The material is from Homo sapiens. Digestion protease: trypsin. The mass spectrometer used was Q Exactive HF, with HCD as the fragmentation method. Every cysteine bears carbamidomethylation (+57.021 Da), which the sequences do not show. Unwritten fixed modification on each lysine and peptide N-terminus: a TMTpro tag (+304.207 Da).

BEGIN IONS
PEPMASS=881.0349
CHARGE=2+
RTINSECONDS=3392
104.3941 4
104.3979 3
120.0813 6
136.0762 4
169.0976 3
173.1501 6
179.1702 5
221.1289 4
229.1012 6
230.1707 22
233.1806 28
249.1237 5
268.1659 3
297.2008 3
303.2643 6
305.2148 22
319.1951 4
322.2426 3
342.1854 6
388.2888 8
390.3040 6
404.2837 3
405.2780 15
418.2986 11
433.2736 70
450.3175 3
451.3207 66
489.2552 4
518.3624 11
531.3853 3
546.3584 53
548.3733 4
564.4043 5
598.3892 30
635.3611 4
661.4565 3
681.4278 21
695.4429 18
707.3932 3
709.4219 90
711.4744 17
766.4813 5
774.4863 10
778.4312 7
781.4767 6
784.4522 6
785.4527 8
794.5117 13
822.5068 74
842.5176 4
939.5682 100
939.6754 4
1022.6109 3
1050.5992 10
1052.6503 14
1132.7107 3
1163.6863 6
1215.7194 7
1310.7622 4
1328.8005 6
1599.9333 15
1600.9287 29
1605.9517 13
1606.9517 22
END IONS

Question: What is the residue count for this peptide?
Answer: Length: 9 residues.

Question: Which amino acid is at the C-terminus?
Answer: Lysine, symbol K.

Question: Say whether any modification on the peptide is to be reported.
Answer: Modifications to report: none.

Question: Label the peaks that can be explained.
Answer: 120.0813 Imm-F, 136.0762 Imm-Y, 229.1012 internal PM, 305.2148 intact tag, 342.1854 internal LPM, 405.2780 a1, 433.2736 b1, 451.3207 y1, 489.2552 internal PMLF, 518.3624 a2, 546.3584 b2, 598.3892 y2, 681.4278 a3, 709.4219 b3, 711.4744 y3, 794.5117 a4, 822.5068 b4, 842.5176 y4, 939.5682 y5, 1022.6109 a6, 1050.5992 b6, 1052.6503 y6, 1163.6863 b7, 1215.7194 y7, 1310.7622 b8, 1328.8005 y8

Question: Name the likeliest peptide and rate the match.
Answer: QLYLPMLFK (confident)

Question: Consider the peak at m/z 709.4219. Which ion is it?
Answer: At m/z 709.4219 the ion is b3, which denotes the first 3 residues (QLY), charge 1+.

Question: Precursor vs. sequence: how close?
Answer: A theoretical m/z of 881.0351 puts the error at -0.2 ppm.

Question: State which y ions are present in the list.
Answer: y1, y2, y3, y4, y5, y6, y7 and y8.

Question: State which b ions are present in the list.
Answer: b1, b2, b3, b4, b6, b7 and b8.